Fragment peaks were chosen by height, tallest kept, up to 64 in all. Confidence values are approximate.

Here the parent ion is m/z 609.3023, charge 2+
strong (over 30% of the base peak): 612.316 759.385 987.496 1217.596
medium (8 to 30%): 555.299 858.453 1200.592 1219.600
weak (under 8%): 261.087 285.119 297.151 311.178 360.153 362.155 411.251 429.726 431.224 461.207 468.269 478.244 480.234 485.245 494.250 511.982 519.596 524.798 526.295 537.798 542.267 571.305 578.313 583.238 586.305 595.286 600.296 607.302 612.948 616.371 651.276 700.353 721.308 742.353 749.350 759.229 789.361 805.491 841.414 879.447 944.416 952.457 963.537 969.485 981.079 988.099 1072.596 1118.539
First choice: VMEVFGSGVHR (prob. 0.99)
Modified residues: none
Share of listed intensity explained: 81%
Bond coverage: 8 of 10
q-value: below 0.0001
Species: Periconia digitata
Labelled peaks:
261.09 internal-ME
360.15 b3
411.25 y3
429.73 y8++
468.27 y4
485.25 y9-H2O++
494.25 y9++
555.30 y5
595.29 y6-NH3
600.30 p-H2O++
612.32 y6
742.35 y7-NH3
759.39 y7
789.36 b8-H2O
841.41 y8-NH3
858.45 y8
969.49 y9-H2O
987.50 y9
1118.54 y10
1217.60 p

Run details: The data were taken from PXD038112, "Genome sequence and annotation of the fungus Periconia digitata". Taxon: Periconia digitata. Sample conditions: strain: Y3 (CNCM I-4278); material: mycelium. Digestion enzyme: trypsin. Mass spectrometer used: timsTOF Pro.